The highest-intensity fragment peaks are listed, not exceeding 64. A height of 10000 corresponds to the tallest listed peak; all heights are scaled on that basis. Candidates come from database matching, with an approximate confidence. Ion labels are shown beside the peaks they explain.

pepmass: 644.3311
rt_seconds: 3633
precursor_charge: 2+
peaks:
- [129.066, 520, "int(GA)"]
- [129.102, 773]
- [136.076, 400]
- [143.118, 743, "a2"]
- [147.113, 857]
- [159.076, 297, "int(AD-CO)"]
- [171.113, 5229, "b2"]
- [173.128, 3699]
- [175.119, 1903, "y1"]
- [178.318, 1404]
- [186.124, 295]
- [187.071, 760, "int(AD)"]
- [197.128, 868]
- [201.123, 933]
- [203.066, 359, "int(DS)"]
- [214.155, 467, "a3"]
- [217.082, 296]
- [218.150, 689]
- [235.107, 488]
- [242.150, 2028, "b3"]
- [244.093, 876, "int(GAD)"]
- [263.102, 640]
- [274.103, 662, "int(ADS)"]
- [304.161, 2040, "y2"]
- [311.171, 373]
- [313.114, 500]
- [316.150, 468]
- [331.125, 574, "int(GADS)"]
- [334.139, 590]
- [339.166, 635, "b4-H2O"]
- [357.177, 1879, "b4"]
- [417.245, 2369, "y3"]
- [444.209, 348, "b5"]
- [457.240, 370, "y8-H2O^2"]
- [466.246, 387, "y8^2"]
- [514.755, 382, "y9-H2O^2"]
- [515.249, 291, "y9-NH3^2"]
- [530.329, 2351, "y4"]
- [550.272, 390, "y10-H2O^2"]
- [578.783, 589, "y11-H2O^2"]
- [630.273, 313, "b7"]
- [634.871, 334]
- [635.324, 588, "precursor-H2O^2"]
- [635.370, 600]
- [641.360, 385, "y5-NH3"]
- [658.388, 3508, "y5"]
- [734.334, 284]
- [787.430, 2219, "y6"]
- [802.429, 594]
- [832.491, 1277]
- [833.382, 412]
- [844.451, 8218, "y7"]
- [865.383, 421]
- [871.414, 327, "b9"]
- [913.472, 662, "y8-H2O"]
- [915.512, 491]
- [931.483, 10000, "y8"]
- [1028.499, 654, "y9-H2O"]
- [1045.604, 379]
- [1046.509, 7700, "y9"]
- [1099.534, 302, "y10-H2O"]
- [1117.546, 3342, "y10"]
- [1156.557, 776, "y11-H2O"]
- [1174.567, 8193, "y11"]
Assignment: LGADSGEQLLER
ID confidence: 0.50
Other possibilities: IGADSGEQLLER, 0.50
The sequence fits with Ile and with Leu.
Precursor neutral mass: 1286.648 Da

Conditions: Sample details: organism: Homo sapiens; method: Orbitrap Fusion Lumos, trypsin digest, EThcD. The protease used was trypsin. The fragmentation method was HCD.